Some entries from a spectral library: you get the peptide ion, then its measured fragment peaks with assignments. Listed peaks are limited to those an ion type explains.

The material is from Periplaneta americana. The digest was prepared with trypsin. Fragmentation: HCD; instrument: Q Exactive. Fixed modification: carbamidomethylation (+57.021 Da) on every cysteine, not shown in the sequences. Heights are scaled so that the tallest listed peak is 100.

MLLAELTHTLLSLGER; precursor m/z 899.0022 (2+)
175.119(10.8) y1
185.129(9.4) internal LA
217.136(53.8) a2
245.131(74.9) b2
314.172(13.9) internal LAE
358.215(39.1) b3
429.252(8.4) b4
530.295(9.4) a5
558.292(35.8) b5
561.297(31.9) y5
620.354(13.9) y11 2+
674.379(13.5) y6
720.389(29.8) y13 2+
767.932(10.2) y14-H2O 2+
776.940(53.6) y14 2+
787.462(14.5) y7
833.471(8.2) y15 2+
888.519(64.0) y8
889.987(39.7) parent-H2O 2+
1025.571(91.3) y9
1126.628(100.0) y10
1236.699(8.3) b11
1239.710(55.4) y11
1368.760(48.2) y12
1552.846(14.7) y14
How sure: 99%